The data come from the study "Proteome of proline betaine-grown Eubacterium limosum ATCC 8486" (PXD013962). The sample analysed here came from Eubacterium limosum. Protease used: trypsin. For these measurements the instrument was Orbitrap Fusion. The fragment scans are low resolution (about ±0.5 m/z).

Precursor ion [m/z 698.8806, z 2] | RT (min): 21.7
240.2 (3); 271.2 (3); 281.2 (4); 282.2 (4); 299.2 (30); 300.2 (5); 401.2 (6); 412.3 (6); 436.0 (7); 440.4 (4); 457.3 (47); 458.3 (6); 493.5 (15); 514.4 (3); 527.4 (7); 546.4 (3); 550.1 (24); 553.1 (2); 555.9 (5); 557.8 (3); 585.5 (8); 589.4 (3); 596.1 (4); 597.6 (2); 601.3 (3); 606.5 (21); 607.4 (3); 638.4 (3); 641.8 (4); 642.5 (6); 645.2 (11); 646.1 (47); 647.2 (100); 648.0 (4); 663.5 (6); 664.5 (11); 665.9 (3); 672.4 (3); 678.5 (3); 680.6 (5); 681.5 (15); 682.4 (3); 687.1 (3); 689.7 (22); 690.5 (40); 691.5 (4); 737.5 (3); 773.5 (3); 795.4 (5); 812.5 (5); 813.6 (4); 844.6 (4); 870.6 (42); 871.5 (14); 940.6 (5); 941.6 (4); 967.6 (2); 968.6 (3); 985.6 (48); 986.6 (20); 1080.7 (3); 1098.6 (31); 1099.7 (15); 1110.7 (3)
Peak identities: a3 (271.2), b3-H2O (281.2), b3-NH3 (282.2), b3 (299.2), b4 (412.3), y4-NH3 (440.4), y4 (457.3), y4 isotope (458.3), y9++ (493.5), b5 (527.4), y10++ (550.1), y5 (585.5), y11++ (606.5), y6-NH3 (681.5), prec-H2O++ (689.7), b8 (812.5), y8 (870.6), y8 isotope (871.5), b9 (940.6), b9 isotope (941.6), y9-H2O (967.6), y9-NH3 (968.6), y9 (985.6), y9 isotope (986.6), y10-H2O (1080.7), y10 (1098.6), y10 isotope (1099.7)
Best hit: NAIIN(deam)GDLKPGQR (confident)
Calculated mass: 1395.7470 Da; Precursor error: -0.3 ppm; Intensity explained: 55%; Cleavages seen: 6 of 12